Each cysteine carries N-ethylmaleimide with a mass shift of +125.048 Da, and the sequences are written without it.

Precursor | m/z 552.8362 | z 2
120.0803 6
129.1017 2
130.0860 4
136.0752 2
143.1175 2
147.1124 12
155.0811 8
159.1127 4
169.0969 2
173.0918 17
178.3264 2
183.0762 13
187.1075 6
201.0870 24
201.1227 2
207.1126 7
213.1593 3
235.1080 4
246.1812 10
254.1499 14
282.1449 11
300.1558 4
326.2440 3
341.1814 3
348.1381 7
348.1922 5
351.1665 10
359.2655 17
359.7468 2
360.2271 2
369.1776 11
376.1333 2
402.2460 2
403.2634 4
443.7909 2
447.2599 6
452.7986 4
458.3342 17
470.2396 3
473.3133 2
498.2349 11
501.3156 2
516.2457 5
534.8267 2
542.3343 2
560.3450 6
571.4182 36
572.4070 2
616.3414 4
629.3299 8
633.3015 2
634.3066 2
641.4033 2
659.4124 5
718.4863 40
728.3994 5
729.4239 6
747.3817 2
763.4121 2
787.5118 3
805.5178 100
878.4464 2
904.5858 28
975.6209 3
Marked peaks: 120.0803 = immonium F; 129.1017 = y1-H2O; 130.0860 = y1-NH3; 147.1124 = y1; 159.1127 = internal VS-CO; 169.0969 = internal VS-H2O; 173.0918 = a2; 183.0762 = b2-H2O; 187.1075 = internal VS; 201.0870 = b2; 207.1126 = internal SF-CO; 213.1593 = internal LV; 235.1080 = internal SF; 246.1812 = y2; 282.1449 = b3-H2O; 300.1558 = b3; 326.2440 = internal LVL; 348.1922 = internal SFL; 359.2655 = y3; 359.7468 = y6^2; 360.2271 = internal FLV; 369.1776 = b4-H2O; 403.2634 = y7^2; 443.7909 = y8-H2O^2; 447.2599 = internal VSFL; 452.7986 = y8^2; 458.3342 = y4; 473.3133 = internal FLVL; 516.2457 = b5-H2O; 571.4182 = y5; 629.3299 = b6-H2O; 718.4863 = y6; 728.3994 = b7-H2O; 787.5118 = y7-H2O; 805.5178 = y7; 904.5858 = y8; 975.6209 = y9
Top hit: EAVSFLVLVK
Confidence: 0.99
Runners-up: n/a
Chemical formula: C53H89N11O14
Calculated monoisotopic mass: 1103.6590 Da
Precursor error: -1.1 ppm
Backbone bonds with an ion: 9 of 9
Neutral mass: 1103.658 Da
Stretches of unproven order: none

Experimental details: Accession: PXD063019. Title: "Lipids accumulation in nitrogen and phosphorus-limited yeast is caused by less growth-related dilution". The study's record names Yarrowia lipolytica and Rhodotorula toruloides. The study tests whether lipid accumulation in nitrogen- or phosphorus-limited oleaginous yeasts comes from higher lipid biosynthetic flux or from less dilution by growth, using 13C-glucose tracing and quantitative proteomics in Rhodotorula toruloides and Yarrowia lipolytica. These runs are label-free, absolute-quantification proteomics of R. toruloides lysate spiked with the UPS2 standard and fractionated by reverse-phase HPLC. The sample: strain: IFO0880; material: cells; method: label-free data-dependent acquisition, Orbitrap Fusion Lumos. Protein cleavage by trypsin. MS/MS fragmentation: HCD.